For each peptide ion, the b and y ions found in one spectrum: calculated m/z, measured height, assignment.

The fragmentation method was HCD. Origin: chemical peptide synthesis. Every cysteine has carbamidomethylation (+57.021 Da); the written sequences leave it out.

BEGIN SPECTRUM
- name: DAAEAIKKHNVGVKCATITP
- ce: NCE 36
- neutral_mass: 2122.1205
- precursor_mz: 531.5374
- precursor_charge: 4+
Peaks
- 116.071 | 999 [y1],
- 187.071 | 268 [b2],
- 217.118 | 88 [y2],
- 258.108 | 107 [b3],
- 387.151 | 53 [b4],
- 458.188 | 72 [b5],
- 589.320 | 75 [b11²⁺],
- 617.831 | 27 [b12²⁺],
- 646.359 | 44 [y18³⁺],
- 667.365 | 63 [b13²⁺],
- 731.412 | 42 [b14²⁺],
- 827.462 | 28 [b8],
- 846.946 | 27 [b16²⁺],
- 897.470 | 33 [b17²⁺]
END SPECTRUM

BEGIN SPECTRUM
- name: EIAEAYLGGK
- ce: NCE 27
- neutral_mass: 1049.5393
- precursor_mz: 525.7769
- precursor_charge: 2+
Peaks
- 147.113 | 17 [y1],
- 204.134 | 46 [y2],
- 243.134 | 230 [b2],
- 261.156 | 315 [y3],
- 269.155 | 6 [y5²⁺],
- 314.171 | 43 [b3],
- 369.195 | 14 [y7²⁺],
- 374.240 | 205 [y4],
- 404.714 | 185 [y8²⁺],
- 443.214 | 15 [b4],
- 461.256 | 21 [y9²⁺],
- 514.251 | 7 [b5],
- 537.303 | 361 [y5],
- 608.340 | 829 [y6],
- 677.314 | 5 [b6],
- 737.383 | 421 [y7],
- 790.398 | 33 [b7],
- 808.420 | 999 [y8],
- 921.504 | 10 [y9]
END SPECTRUM

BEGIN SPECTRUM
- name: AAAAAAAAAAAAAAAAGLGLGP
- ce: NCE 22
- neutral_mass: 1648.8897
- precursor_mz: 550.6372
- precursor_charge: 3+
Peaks
- 116.071 | 530 [y1],
- 143.081 | 198 [b2],
- 173.092 | 999 [y2],
- 214.119 | 185 [b3],
- 285.156 | 383 [b4],
- 286.176 | 56 [y3],
- 343.198 | 130 [y4],
- 356.193 | 592 [b5],
- 427.230 | 840 [b6],
- 456.282 | 82 [y5],
- 498.267 | 958 [b7],
- 513.303 | 299 [y6],
- 569.304 | 619 [b8],
- 584.340 | 228 [y7],
- 640.341 | 442 [b9],
- 655.377 | 269 [y8],
- 711.378 | 439 [b10],
- 726.414 | 156 [y9],
- 782.416 | 319 [b11],
- 797.452 | 118 [y10],
- 853.453 | 133 [b12]
END SPECTRUM

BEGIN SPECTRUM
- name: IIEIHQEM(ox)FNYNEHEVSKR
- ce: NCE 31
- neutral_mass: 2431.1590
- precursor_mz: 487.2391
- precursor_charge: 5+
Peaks
- 175.119 | 564 [y1],
- 227.175 | 454 [b2],
- 303.214 | 91 [y2],
- 356.218 | 38 [b3],
- 367.713 | 26 [b6²⁺],
- 378.212 | 771 [y6²⁺],
- 390.246 | 457 [y3],
- 432.235 | 108 [b7²⁺],
- 442.733 | 219 [y7²⁺],
- 489.314 | 622 [y4],
- 499.754 | 750 [y8²⁺],
- 505.752 | 185 [b8²⁺],
- 581.286 | 999 [y9²⁺],
- 618.357 | 878 [y5],
- 636.308 | 28 [b10²⁺],
- 638.307 | 545 [y10²⁺],
- 655.295 | 281 [y15³⁺],
- 692.990 | 134 [y16³⁺],
- 711.842 | 291 [y11²⁺],
- 736.004 | 109 [y17³⁺],
- 753.356 | 45 [b18³⁺],
- 755.416 | 520 [y6],
- 863.462 | 100 [b7],
- 884.458 | 142 [y7],
- 913.910 | 32 [y14²⁺],
- 998.501 | 164 [y8],
- 1010.498 | 121 [b8],
- 1161.565 | 41 [y9]
END SPECTRUM

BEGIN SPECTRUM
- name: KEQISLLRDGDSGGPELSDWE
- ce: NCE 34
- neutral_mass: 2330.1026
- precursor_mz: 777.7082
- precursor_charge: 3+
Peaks
- 148.060 | 639 [y1],
- 258.145 | 91 [b2],
- 334.140 | 673 [y2],
- 386.203 | 100 [b3],
- 499.287 | 125 [b4],
- 586.320 | 134 [b5],
- 628.336 | 127 [b11²⁺],
- 700.362 | 65 [b13²⁺],
- 728.873 | 722 [b14²⁺],
- 777.400 | 670 [b15²⁺],
- 841.921 | 999 [b16²⁺],
- 898.463 | 208 [b17²⁺],
- 968.589 | 126 [b8],
- 999.492 | 376 [b19²⁺],
- 1083.616 | 128 [b9],
- 1255.664 | 120 [b11],
- 1456.739 | 82 [b14]
END SPECTRUM

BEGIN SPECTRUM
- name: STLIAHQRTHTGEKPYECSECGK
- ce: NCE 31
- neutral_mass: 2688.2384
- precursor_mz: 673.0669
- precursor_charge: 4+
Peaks
- 147.113 | 83 [y1],
- 189.087 | 263 [b2],
- 204.134 | 106 [y2],
- 302.171 | 243 [b3],
- 364.165 | 159 [y3],
- 493.208 | 123 [y4],
- 565.218 | 193 [y9²⁺],
- 580.240 | 111 [y5],
- 716.868 | 142 [b13²⁺],
- 735.325 | 512 [y18³⁺],
- 740.270 | 211 [y6],
- 759.004 | 999 [y19³⁺],
- 796.699 | 503 [y20³⁺],
- 834.393 | 357 [y21³⁺],
- 869.313 | 166 [y7],
- 1129.429 | 298 [y9]
END SPECTRUM

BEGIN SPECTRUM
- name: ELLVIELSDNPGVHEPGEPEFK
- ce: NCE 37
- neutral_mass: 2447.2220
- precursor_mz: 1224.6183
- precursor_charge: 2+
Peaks
- 147.113 | 78 [y1],
- 243.134 | 999 [b2],
- 294.181 | 273 [y2],
- 356.218 | 739 [b3],
- 455.286 | 310 [b4],
- 520.277 | 552 [y4],
- 568.370 | 57 [b5],
- 649.319 | 42 [y5],
- 697.413 | 74 [b6],
- 706.341 | 78 [y6],
- 803.393 | 742 [y7],
- 932.436 | 93 [y8],
- 1069.495 | 123 [y9],
- 1225.585 | 64 [y11],
- 1322.638 | 155 [y12],
- 1436.680 | 45 [y13]
END SPECTRUM